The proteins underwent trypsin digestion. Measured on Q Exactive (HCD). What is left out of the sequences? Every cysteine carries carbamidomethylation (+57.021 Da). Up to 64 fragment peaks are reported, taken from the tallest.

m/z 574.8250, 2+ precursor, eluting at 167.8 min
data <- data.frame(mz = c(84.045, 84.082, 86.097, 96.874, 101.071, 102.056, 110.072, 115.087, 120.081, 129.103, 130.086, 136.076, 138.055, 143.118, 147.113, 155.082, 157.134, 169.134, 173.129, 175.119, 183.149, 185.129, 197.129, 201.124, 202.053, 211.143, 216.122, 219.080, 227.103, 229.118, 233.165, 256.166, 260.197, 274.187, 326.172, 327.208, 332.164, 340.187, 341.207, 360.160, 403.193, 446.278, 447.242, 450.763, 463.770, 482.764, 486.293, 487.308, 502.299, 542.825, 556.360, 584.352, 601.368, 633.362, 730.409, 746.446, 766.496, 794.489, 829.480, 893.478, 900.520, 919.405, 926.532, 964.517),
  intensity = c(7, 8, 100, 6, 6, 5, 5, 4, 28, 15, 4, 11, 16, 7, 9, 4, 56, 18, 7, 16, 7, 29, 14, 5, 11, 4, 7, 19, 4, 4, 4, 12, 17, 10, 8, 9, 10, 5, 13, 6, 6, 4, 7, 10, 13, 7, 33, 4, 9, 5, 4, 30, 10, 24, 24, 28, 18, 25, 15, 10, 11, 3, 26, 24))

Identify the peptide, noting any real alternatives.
{"AIAM(+15.99)IFPELK": 0.99}

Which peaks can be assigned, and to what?
| m/z | ion |
|---|---|
| 84.045 | E-H2O immonium |
| 84.082 | K-NH3 immonium |
| 86.097 | L/I immonium |
| 102.056 | E immonium |
| 120.081 | F immonium |
| 129.103 | y1-H2O |
| 130.086 | y1-NH3 |
| 147.113 | y1 |
| 157.134 | a2 |
| 185.129 | b2 |
| 219.080 | AM(+15.99) internal |
| 227.103 | PE internal |
| 256.166 | b3 |
| 260.197 | y2 |
| 332.164 | IAM(+15.99) internal |
| 340.187 | PEL internal |
| 447.242 | y7++ |
| 450.763 | y8-CH4SO++ |
| 482.764 | y8++ |
| 486.293 | y4 |
| 542.825 | precursor-CH4SO++ |
| 633.362 | y5 |
| 746.446 | y6 |
| 893.478 | y7 |
| 900.520 | y8-CH4SO |
| 964.517 | y8 |
Likely co-fragmented peptide: LRGGSLPLPVEVVEVR (3+), giving y1 175.119, y2 274.187, y4 502.299, b6 584.352, y5 601.368, y6 730.409, b8 794.489, y7 829.480, y8 926.532